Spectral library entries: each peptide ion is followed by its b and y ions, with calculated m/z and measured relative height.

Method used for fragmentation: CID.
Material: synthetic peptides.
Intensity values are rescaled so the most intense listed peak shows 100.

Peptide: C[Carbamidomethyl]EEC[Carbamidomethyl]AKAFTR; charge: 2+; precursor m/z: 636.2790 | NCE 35
> [276.1666, 14] y2
> [290.0805, 26] b2
> [311.6872, 1] y5++
> [347.2057, 1] y6++
> [419.1231, 34] b3
> [423.2350, 43] y3
> [425.1651, 1] b7++
> [427.2211, 10] y7++
> [491.7424, 46] y8++
> [494.2722, 100] y4
> [549.2231, 4] b9++
> [556.2637, 10] y9++
> [579.1537, 14] b4
> [622.3671, 51] y5
> [650.1909, 12] b5
> [693.4042, 40] y6
> [778.2858, 5] b6
> [849.3229, 14] b7
> [853.4349, 61] y7
> [982.4775, 54] y8
> [996.3914, 11] b8
> [1097.4391, 7] b9
> [1111.5200, 1] y9

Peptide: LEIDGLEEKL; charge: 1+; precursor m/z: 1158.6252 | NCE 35
> [356.2180, 3] b3
> [389.2395, 3] y3
> [471.2449, 4] b4
> [518.2820, 12] y4
> [528.2664, 24] b5
> [631.3661, 4] y5
> [641.3505, 12] b6
> [688.3876, 100] y6
> [770.3931, 31] b7
> [803.4146, 30] y7
> [899.4357, 48] b8
> [916.4986, 61] y8
> [1027.5306, 41] b9
> [1045.5411, 23] y9

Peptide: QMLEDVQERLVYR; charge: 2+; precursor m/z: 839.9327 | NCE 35
> [260.1064, 3] b2
> [338.1823, 11] y2
> [373.1904, 6] b3
> [418.2429, 11] y6++
> [437.2507, 7] y3
> [482.2722, 15] y7++
> [502.2330, 11] b4
> [531.8063, 100] y8++
> [550.3348, 19] y4
> [565.2690, 5] b9++
> [589.3198, 46] y9++
> [617.2599, 22] b5
> [621.8110, 3] b10++
> [653.8411, 5] y10++
> [671.3452, 8] b11++
> [706.4359, 39] y5
> [710.3832, 23] y11++
> [716.3284, 8] b6
> [752.8768, 8] b12++
> [775.9034, 36] y12++
> [844.3869, 4] b7
> [963.5370, 9] y7
> [973.4295, 9] b8
> [1062.6055, 37] y8
> [1129.5306, 7] b9
> [1177.6324, 11] y9
> [1242.6147, 6] b10
> [1306.6750, 3] y10
> [1341.6831, 8] b11
> [1419.7590, 3] y11
> [1504.7465, 22] b12
> [1550.7996, 5] y12